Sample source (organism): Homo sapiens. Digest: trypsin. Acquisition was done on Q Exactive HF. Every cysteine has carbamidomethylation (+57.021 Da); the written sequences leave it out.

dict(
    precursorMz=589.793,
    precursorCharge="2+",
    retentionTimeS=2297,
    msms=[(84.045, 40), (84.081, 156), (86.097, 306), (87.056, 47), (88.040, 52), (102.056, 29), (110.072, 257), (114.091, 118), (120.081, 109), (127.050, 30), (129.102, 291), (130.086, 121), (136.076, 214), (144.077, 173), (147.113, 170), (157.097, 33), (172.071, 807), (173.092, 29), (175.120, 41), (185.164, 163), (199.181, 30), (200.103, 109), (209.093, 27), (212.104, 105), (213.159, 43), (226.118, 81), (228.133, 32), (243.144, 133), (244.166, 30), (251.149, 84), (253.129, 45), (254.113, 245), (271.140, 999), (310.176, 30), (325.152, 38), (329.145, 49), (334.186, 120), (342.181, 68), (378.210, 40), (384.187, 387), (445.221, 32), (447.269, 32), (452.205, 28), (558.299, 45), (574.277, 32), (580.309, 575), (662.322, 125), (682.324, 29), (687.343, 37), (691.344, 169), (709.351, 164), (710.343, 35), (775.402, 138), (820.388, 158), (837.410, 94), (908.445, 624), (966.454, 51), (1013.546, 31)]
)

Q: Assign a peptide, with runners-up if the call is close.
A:
* NGVAQEPVHLD | 0.99

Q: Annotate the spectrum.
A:
84.045: imm E-H2O
86.097: imm L/I
87.056: a1
88.040: imm D
102.056: imm E
110.072: imm H
129.102: internal-GV-CO
144.077: a2
157.097: internal-GV
172.071: b2
200.103: internal-AQ
228.133: internal-GVA
243.144: a3
251.149: internal-HL
253.129: b3-H2O
254.113: b3-NH3
271.140: b3
325.152: b4-NH3
329.145: internal-AQE
334.186: internal-PVH
342.181: b4
384.187: y3
447.269: internal-PVHL
580.309: y5
691.344: y6-H2O
709.351: y6
820.388: y7-NH3
837.410: y7
908.445: y8

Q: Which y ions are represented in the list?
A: y3, y5, y6, y7 and y8.

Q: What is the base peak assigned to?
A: The identity of the m/z 271.140 peak is b3: the first 3 residues (NGV), charge 1+.

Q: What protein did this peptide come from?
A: Alpha-1B-glycoprotein (A1BG, P04217), residues 63 to 73.

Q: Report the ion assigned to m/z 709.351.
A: The identity of the m/z 709.351 peak is y6: the last 6 residues (EPVHLD), charge 1+.